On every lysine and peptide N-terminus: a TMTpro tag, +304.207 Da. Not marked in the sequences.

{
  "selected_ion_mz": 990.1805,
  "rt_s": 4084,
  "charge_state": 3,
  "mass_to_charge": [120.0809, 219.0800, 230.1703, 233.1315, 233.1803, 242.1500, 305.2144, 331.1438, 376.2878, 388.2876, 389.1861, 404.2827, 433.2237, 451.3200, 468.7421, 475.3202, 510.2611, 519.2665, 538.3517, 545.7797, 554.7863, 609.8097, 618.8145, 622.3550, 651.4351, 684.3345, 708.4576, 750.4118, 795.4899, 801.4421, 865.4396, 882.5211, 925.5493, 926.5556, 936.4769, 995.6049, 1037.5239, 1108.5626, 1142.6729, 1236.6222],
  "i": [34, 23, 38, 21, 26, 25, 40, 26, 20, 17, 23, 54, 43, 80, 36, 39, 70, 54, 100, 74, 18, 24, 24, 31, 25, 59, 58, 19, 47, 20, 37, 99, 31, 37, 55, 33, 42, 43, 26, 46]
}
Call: VAM[Oxidation]QDATAQMAM[Oxidation]LQFISSGLSK [fairly high, 95%]
Calculated monoisotopic mass: 2967.5365 Da
Mass error: -5.7 ppm
Cleavages seen: 18 of 21
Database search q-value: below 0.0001
Neutral mass: 2967.520 Da
Peak assignments:
Imm-F: 120.0809
int. AM[Oxidation]: 219.0800
int. LQ: 242.1500
tag ion: 305.2144
int. AQM: 331.1438
a1: 376.2878
int. M[Oxidation]LQ: 389.1861
b1: 404.2827
y1: 451.3200
b2: 475.3202
y2: 538.3517
b3: 622.3550
y3: 651.4351
y4: 708.4576
b4: 750.4118
y5: 795.4899
y12²⁺: 801.4421
b5: 865.4396
y6: 882.5211
b6: 936.4769
y7: 995.6049
b7: 1037.5239
b8: 1108.5626
y8: 1142.6729
b9: 1236.6222

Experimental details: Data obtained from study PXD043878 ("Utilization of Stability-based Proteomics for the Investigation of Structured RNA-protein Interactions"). Sampled organism(s): Homo sapiens. Conditions of this sample: strain: LNCaP; material: nuclear lysate. Protein cleavage by trypsin. Fragmentation by HCD; spectra measured on Orbitrap Exploris 480.